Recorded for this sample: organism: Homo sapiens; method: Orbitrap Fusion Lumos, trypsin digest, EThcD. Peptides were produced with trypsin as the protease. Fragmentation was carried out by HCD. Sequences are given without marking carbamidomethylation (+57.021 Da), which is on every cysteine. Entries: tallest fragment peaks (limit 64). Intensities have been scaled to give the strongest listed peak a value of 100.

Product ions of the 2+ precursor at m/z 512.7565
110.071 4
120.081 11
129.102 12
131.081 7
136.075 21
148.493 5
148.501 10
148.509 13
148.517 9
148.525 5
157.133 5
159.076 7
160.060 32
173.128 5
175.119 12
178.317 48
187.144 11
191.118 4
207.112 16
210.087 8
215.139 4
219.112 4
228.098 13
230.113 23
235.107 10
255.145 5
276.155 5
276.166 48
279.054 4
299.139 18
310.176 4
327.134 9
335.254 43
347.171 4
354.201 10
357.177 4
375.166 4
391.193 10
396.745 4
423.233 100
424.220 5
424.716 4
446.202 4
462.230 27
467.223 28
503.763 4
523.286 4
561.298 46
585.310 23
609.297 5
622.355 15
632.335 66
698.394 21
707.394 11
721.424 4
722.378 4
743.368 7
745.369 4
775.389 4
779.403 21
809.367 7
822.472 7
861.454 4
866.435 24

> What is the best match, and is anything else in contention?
{"GTSFAVADTR": "99%"}

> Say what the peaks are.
{"632.335": "y6", "276.166": "y2", "561.298": "y5", "462.230": "y4", "866.435": "y8", "779.403": "y7", "228.098": "b3-H2O", "175.119": "y1", "120.081": "imm(F)", "391.193": "y3", "131.081": "a2", "159.076": "b2", "446.202": "b5-H2O", "375.166": "b4-H2O", "357.177": "AVAD internal", "424.716": "y8-H2O++"}

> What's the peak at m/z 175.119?
Assignment for m/z 175.119: y1, i.e. the last residue (R), charge 1+.

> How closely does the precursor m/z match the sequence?
From the calculated m/z, 512.7565, an error of -0.1 ppm follows.